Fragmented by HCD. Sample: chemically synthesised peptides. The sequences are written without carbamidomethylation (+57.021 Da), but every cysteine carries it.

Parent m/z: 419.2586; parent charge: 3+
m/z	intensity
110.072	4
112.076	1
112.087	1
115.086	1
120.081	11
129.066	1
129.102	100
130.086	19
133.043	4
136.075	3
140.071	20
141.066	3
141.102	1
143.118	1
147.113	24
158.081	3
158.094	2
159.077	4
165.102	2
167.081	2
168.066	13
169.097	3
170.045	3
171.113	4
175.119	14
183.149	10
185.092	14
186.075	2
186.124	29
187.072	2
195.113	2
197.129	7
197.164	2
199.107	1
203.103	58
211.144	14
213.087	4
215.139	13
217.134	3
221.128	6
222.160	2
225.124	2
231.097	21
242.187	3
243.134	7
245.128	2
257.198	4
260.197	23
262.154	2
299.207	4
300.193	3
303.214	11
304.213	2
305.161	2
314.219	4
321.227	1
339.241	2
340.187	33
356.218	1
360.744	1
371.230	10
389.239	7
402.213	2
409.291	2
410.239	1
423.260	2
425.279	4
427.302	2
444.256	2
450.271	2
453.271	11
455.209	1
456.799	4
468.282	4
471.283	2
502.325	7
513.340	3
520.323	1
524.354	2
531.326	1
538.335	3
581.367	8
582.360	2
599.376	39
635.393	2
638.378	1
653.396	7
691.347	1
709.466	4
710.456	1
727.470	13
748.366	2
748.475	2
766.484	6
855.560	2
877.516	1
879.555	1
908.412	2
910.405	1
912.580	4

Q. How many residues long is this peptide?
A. It contains 11 residues.

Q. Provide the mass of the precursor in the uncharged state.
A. Computed: 1254.754 Da. Method: (m/z − 1.00728) × 3.

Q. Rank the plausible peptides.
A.
1. TELGKKPLELK, near certain

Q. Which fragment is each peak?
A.
147.113,y1
260.197,y2
389.239,y3
502.325,y4
599.376,y5
300.193,y5^2+
727.470,y6
855.560,y7
912.580,y8
456.799,y8^2+
513.340,y9^2+
231.097,b2
129.102,y1-H2O
130.086,y1-NH3
242.187,y2-H2O
371.230,y3-H2O
581.367,y5-H2O
709.466,y6-H2O
213.087,b2-H2O
203.103,a2
299.207,LGK internal
314.219,GKK internal
339.241,KPL internal
340.187,PLE internal
356.218,LEL internal
427.302,LGKK internal
453.271,PLEL internal
468.282,KPLE internal